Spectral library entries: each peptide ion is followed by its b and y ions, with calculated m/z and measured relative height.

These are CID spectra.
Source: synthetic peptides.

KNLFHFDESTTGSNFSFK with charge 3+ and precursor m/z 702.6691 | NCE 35
243.145 20 b2
252.152 5 b4++
294.181 35 y2
320.682 56 b5++
356.229 10 b3
381.213 78 y3
394.216 52 b6++
444.217 50 y8++
451.730 313 b7++
494.740 23 y9++
503.298 55 b4
516.251 326 b8++
528.282 115 y4
538.256 23 y10++
559.767 328 b9++
610.291 588 b10++
640.357 213 b5
642.325 330 y5
660.291 74 y12++
660.815 755 b11++
689.325 145 b12++
729.357 225 y6
732.841 107 b13++
733.825 69 y13++
786.378 999 y7
787.425 353 b6
789.863 48 b14++
802.355 239 y14++
863.397 116 b15++
875.889 102 y15++
887.426 761 y8
902.452 98 b7
906.913 87 b16++
932.431 62 y16++
988.473 271 y9
989.453 841 y17++
1031.495 60 b8
1075.505 175 y10
1118.526 70 b9
1204.548 110 y11
1219.574 45 b10
1319.575 50 y12
1320.622 45 b11
1377.643 3 b12
1464.675 7 b13
1603.702 3 y14

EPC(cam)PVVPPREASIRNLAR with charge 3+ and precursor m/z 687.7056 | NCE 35
227.103 8 b2
246.156 9 y2
315.196 10 y5++
359.240 16 y3
387.133 20 b3
415.254 25 y7++
450.772 277 y8++
473.283 21 y4
484.186 13 b4
515.294 13 y9++
516.768 13 b9++
581.290 18 b10++
583.254 18 b5
593.344 6 y10++
629.384 16 y5
641.871 36 y11++
660.324 110 b12++
682.323 999 b6
690.397 16 y12++
739.931 20 y13++
742.468 7 y6
779.376 10 b7
789.465 11 y14++
829.500 34 y7
837.992 191 y15++
851.938 10 b15++
876.428 3 b8
900.537 10 y8
908.480 9 b16++
943.999 57 b17++
966.533 9 y17++
1029.580 10 y9
1032.530 9 b9
1161.572 27 b10
1185.681 1 y10
1232.609 1 b11

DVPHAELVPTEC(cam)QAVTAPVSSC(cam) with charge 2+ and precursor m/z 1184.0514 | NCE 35
353.113 37 y3
449.214 9 b4
452.181 6 y4
520.251 24 b5
549.234 921 y5
620.271 216 y6
649.294 48 b6
721.319 238 y7
762.378 221 b7
774.362 19 b14++
820.387 82 y8
823.896 11 b15++
861.446 999 b8
874.420 20 b16++
891.424 39 y9
909.938 112 b17++
958.465 173 b18++
958.499 173 b9
1007.999 197 b19++
1019.483 29 y10
1028.477 5 y19++
1051.515 66 b20++
1059.547 31 b10
1077.004 325 y20++
1095.031 122 b21++
1126.538 28 y21++
1188.589 11 b11
1308.556 15 y12
1348.620 32 b12
1409.604 9 y13
1476.679 70 b13
1506.656 861 y14
1547.716 144 b14
1605.725 82 y15
1646.784 499 b15
1718.809 11 y16
1747.832 185 b16
1818.869 651 b17
1847.851 2 y17
1915.922 1 b18
1918.889 4 y18

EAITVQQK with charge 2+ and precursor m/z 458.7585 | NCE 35
147.113 26 y1
201.087 77 b2
251.653 1 y4++
275.171 73 y2
302.177 48 y5++
314.171 67 b3
358.719 183 y6++
403.230 999 y3
415.219 19 b4
502.298 380 y4
514.287 18 b5
603.346 830 y5
642.346 6 b6
716.430 113 y6
770.404 11 b7
787.467 2 y7

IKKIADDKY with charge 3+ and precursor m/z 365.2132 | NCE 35
182.081 108 y1
213.105 2 y3++
242.186 88 b2
270.619 7 y4++
277.705 46 b5++
306.137 32 y5++
310.176 69 y2
335.218 105 b6++
362.679 1 y6++
370.281 24 b3
392.732 39 b7++
425.203 126 y3
426.727 289 y7++
456.779 155 b8++
483.365 18 b4
490.774 999 y8++
540.230 103 y4
554.402 8 b5
611.267 66 y5
669.429 48 b6
724.351 37 y6
784.456 34 b7
852.446 18 y7

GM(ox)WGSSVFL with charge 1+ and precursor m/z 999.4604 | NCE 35
378.239 3 y3
391.143 42 b3
448.165 46 b4
465.271 15 y4
535.197 129 b5
552.303 49 y5
609.324 76 y6
622.229 139 b6
721.297 999 b7
795.404 446 y7
868.366 763 b8